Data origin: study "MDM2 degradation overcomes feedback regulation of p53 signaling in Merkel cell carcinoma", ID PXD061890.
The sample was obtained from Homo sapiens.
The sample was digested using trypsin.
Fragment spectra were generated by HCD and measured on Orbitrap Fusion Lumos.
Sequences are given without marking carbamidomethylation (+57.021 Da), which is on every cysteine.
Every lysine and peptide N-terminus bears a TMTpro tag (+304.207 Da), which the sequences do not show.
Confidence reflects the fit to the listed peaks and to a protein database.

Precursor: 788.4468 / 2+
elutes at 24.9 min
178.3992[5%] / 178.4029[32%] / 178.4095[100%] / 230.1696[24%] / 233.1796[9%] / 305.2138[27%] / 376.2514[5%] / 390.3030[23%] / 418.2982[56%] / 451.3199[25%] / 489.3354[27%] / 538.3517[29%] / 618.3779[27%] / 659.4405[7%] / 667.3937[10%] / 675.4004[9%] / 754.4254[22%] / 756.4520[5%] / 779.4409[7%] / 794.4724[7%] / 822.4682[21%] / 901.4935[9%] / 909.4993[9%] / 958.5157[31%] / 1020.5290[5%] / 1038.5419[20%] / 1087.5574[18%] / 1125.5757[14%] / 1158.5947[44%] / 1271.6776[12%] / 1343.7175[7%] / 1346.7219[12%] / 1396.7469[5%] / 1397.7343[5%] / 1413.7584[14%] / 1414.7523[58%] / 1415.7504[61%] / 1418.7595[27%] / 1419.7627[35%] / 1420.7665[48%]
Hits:
1. IAEGFSESK (confidence 99%)
PTMs: only the fixed ones; Molecular formula: C58[13C]14H116N12[15N]4O22; Mass error: -0.7 ppm; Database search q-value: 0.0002; Taxon: Homo sapiens
Fragment annotation: b1 = 418.2982 | y8 = 1158.5947 | y6 = 958.5157 | y2 = 538.3517 | b2 = 489.3354 | whole tag = 305.2138 | b3 = 618.3779 | y1 = 451.3199 | a1 = 390.3030 | y4 = 754.4254 | b5 = 822.4682 | b7 = 1038.5419 | y7 = 1087.5574 | b8 = 1125.5757 | y3 = 667.3937 | b6 = 909.4993 | b4 = 675.4004 | y5 = 901.4935 | a5 = 794.4724 | precursor-H2O++ = 779.4409 | b7-H2O = 1020.5290